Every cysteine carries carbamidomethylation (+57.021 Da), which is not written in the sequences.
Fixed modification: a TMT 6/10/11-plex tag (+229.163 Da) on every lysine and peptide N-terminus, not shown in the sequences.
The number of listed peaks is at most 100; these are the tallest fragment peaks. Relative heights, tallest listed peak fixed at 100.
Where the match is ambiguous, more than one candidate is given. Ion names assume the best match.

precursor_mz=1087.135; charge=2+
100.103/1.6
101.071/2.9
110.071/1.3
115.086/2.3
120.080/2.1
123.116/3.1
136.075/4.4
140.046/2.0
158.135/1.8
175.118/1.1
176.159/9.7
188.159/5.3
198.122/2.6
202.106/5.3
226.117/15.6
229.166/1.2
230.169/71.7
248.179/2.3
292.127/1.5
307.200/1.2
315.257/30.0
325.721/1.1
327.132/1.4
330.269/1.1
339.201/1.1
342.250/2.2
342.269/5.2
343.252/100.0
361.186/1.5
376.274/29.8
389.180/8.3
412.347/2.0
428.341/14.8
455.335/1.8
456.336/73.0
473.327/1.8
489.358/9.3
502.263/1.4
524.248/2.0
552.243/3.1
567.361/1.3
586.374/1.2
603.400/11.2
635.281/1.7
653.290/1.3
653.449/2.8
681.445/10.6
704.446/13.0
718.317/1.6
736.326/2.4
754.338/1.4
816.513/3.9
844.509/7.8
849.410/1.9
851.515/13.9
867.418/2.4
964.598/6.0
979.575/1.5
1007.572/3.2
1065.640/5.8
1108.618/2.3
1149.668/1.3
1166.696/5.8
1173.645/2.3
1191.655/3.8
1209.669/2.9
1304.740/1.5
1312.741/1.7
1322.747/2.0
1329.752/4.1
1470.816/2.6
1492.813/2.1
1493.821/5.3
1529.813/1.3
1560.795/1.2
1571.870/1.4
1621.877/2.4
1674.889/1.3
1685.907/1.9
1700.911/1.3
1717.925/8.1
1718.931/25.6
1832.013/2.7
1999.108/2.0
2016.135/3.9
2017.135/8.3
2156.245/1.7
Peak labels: 376.274 [y1], 489.358 [y2], 603.400 [y3], 704.446 [y4], 851.515 [y5], 964.598 [y6], 1065.640 [y7], 1166.696 [y8], 1329.752 [y9], 1492.813 [y10], 1717.925 [y12], 343.252 [b1], 456.336 [b2], 681.445 [b4], 844.509 [b5], 1007.572 [b6], 1108.618 [b7], 1209.669 [b8], 1322.747 [b9], 586.374 [y3-NH3], 1149.668 [y8-NH3], 1700.911 [y12-NH3], 1191.655 [b8-H2O], 1304.740 [b9-H2O], 315.257 [a1], 428.341 [a2], 653.449 [a4], 816.513 [a5], 979.575 [a6], 198.122 [int(PQ-CO)], 226.117 [int(PQ)], 292.127 [int(QY)], 327.132 [int(YY)], 339.201 [int(LPQ)], 389.180 [int(PQY)], 502.263 [int(LPQY)], 552.243 [int(PQYY)], 653.290 [int(PQYYT)], 754.338 [int(PQYYTT)], 101.071 [immonium Q], 120.080 [immonium F], 136.075 [immonium Y], 230.169 [intact tag]
Peptide: LLPQYYTTLFTNIK, 99%
Formula: C99[13C]8H167N19[15N]2O26
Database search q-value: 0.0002
Observed mass: 2172.255 Da
Residues whose order the peaks leave open: P3-Q4

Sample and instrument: Species sampled: Nematostella vectensis. Experimental condition: material: decellularized mesoglea (extracellular matrix). Peptides were produced with trypsin as the protease. MS instrument: Q Exactive.